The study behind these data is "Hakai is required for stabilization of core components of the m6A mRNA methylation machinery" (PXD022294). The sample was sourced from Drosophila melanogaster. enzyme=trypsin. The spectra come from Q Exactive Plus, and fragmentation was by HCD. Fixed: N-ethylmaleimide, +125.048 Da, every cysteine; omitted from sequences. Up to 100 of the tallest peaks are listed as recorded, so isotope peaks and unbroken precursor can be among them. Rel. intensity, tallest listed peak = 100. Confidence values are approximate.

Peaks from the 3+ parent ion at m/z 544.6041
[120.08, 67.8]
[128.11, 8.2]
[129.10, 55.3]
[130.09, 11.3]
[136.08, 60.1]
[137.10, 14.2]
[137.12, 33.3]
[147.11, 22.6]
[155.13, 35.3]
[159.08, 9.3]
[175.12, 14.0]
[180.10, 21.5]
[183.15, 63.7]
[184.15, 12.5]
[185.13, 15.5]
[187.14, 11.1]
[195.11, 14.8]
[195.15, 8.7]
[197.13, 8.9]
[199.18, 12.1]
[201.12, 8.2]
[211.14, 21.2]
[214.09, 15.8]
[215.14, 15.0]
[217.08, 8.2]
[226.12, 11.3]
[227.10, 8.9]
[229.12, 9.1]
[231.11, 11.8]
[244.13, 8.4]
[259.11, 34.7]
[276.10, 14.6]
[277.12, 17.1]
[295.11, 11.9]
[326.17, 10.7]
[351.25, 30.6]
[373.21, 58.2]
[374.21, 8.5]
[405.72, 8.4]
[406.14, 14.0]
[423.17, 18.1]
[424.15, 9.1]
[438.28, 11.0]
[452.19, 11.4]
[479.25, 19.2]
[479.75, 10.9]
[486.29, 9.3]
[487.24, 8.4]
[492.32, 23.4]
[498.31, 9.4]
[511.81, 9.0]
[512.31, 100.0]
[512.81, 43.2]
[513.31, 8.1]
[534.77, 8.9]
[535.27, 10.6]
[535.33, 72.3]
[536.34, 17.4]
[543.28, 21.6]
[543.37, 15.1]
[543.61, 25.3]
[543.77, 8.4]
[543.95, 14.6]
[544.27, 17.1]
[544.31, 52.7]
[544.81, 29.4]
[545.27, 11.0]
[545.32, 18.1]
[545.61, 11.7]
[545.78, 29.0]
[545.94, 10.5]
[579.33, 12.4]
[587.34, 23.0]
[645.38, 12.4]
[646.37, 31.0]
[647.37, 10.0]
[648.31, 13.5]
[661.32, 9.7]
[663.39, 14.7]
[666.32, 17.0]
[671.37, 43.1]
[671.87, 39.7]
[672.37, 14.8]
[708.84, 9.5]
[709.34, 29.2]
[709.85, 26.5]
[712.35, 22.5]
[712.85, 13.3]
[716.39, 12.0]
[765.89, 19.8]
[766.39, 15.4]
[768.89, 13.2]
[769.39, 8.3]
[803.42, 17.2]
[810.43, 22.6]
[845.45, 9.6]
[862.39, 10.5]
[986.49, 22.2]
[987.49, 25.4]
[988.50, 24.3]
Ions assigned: 147.11 is y1, 373.21 is y3, 486.29 is y4, 587.34 is y5, 716.39 is y6, 803.42 is y7, 452.19 is b4, 666.32 is b6, 129.10 is y1-18, 130.09 is y1-17, 648.31 is b6-18, 136.08 is immonium Y, 374.21 is y3+i
Proposed sequence: [+42.0106]-SNAHLTYSETLPEK, 70%
Measured neutral mass: 1630.790 Da